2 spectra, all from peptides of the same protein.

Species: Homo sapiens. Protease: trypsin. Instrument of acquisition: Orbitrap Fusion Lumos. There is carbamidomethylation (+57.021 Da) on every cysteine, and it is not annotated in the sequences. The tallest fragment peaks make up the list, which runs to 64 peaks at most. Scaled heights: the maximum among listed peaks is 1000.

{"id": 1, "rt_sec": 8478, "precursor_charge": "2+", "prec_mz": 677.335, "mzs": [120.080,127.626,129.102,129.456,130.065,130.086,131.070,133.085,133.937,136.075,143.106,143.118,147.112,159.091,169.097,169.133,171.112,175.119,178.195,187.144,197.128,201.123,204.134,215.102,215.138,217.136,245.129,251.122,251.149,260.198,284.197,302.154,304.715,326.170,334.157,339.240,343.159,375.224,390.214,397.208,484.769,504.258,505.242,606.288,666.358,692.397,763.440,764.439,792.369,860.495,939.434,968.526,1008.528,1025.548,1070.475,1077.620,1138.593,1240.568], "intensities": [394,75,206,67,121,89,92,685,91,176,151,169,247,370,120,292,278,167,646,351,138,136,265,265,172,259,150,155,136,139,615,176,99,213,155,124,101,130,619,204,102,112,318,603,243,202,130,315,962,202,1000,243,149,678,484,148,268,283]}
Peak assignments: y1 +K 147.112, y2 +G 204.134, y3 +W 390.214, y4 +D 505.242, y5 +T 606.288, y6 +W 792.369, y7 +F 939.434, y8 +M 1070.475, y10 +GL 1240.568, b2 +LG 171.112, b3 +L 284.197, y1-H2O 129.102, y1-NH3 130.086, a2 143.118, int GLM 302.154, int FW 334.157, imm. F 120.080, imm. W 159.091
Proposed peptides:
* LGLMFWTDWGK	firm

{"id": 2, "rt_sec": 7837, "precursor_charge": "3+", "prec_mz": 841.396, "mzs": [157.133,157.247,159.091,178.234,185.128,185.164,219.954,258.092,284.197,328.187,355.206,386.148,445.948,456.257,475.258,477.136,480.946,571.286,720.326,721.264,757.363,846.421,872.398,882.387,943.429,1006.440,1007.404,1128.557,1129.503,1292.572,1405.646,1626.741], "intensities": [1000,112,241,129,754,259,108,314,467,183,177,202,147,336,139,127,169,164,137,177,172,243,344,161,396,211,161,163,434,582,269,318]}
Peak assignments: y3 +HAK 355.206, y4 +T 456.257, y5 +D 571.286, y6 +W 757.363, y7 +D 872.398, y8 +A 943.429, y9 +W 1129.503, y10 +Y 1292.572, y11 +L 1405.646, b2 +AI 185.128, b3 +V 284.197, a2 157.133, int PC 258.092, int VLD 328.187, int PCQ 386.148, imm. W 159.091
Proposed peptides:
* AIVLDPCQGYLYWADWDTHAK	firm

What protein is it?
Low-density lipoprotein receptor-related protein 2 (LRP2, P98164).